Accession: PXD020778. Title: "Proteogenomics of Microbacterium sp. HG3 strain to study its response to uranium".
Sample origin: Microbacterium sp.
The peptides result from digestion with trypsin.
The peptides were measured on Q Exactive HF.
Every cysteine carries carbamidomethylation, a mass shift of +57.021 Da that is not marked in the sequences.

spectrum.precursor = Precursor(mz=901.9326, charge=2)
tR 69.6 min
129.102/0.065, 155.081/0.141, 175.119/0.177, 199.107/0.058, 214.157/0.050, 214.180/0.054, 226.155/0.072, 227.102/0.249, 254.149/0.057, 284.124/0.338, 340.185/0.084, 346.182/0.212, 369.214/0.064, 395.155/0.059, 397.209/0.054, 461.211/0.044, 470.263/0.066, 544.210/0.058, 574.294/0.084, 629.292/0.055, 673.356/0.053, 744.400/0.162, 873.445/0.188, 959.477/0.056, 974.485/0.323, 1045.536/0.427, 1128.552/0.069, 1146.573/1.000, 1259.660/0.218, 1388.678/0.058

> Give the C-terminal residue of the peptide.
R, arginine.

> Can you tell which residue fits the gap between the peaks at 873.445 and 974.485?
Gap of 101.040 observed, consistent with residue mass 101.048 for threonine (T).

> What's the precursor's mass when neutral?
1801.851 Da, obtained as 2 × (m/z − 1.00728).

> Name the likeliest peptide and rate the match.
MEGPEITATEAVLDNGR
Reliability: 0.99
Alternative assignments: none close

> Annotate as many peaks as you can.
int. GP 155.081 | y1 175.119 | int. PE-CO 199.107 | int. PE 227.102 | int. EGP 284.124 | int. PEI 340.185 | y3 346.182 | int. GPEI 397.209 | y4 461.211 | b5 544.210 | y5 574.294 | y6 673.356 | y7 744.400 | y8 873.445 | y9 974.485 | y10 1045.536 | y11-H2O 1128.552 | y11 1146.573 | y12 1259.660 | y13 1388.678

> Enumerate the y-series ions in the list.
y1, y3, y4, y5, y6, y7, y8, y9, y10, y11, y12 and y13.

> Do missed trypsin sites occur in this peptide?
No missed sites.

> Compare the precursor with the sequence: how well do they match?
The calculated value is m/z 901.9331, and the resulting error is -0.5 ppm.

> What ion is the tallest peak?
At m/z 1146.573: y11, corresponding to the last 11 residues (TATEAVLDNGR), charge 1+.